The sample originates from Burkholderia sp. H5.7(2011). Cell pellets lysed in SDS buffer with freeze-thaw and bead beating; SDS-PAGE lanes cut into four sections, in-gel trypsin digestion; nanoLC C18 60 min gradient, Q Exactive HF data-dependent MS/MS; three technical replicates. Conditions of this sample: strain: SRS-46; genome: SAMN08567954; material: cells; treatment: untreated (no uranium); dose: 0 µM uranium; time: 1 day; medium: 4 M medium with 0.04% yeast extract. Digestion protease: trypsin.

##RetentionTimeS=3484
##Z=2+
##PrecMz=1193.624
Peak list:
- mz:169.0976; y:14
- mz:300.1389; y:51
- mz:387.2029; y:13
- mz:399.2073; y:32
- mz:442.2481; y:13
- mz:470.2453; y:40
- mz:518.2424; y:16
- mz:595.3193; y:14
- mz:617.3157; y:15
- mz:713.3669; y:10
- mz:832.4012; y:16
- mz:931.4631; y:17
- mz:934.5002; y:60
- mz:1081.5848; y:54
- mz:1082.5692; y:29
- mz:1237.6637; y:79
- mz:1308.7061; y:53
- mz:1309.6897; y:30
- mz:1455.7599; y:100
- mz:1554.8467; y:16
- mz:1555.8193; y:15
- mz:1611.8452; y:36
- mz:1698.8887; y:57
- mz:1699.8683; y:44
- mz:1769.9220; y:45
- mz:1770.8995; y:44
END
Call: FAPAMVASGVFAGVFPLEYGLSR
Certainty: near certain, 99%
Modified residues: none; Matched intensity: 80%; Backbone bonds with an ion: 12 of 22; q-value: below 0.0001; Measured neutral mass: 2385.233 Da; Order not fixed by the main ion series: F1-A4, G13-V14, P16-E18, Y19-R23
Labelled peaks:
1455.7599,y13
1237.6637,y11
934.5002,y8
1698.8887,y16
1081.5848,y9
1308.7061,y12
300.1389,int. PAM
1769.9220,y17
470.2453,int. PAMVA
1611.8452,y15
399.2073,int. PAMV
931.4631,b10
518.2424,b5
832.4012,b9
1554.8467,y14
617.3157,b6
169.0976,int. AP
595.3193,y5
387.2029,b4